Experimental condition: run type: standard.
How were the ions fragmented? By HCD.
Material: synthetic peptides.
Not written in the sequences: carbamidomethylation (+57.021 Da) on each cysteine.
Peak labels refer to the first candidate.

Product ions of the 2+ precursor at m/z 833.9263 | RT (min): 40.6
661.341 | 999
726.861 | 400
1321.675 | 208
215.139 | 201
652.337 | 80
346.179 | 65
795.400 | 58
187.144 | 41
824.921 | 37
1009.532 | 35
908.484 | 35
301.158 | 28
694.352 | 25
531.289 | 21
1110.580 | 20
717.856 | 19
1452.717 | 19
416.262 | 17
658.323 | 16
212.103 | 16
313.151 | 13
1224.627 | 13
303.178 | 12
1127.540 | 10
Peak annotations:
303.178,y2+ +QR
416.262,y3+ +I
531.289,y4+ +D
694.352,y5+ +Y
795.400,y6+ +T
908.484,y7+ +L
1009.532,y8+ +T
1110.580,y9+ +T
1224.627,y10+ +N
1321.675,y11+ +P
661.341,y11++
1452.717,y12+ +M
726.861,y12++
215.139,b2+ +TL
346.179,b3+ +M
658.323,b6+ +PNT
652.337,y11-H2O++
717.856,y12-H2O++
187.144,a2+
824.921,precursor-H2O++
212.103,int PN
313.151,int PNT
Assignment: TLMPNTTLTYDIQR
Match confidence: 0.99
PTMs: none
Formula: C72H119N19O24S
Monoisotopic mass: 1665.8396 Da
Mass error: -0.9 ppm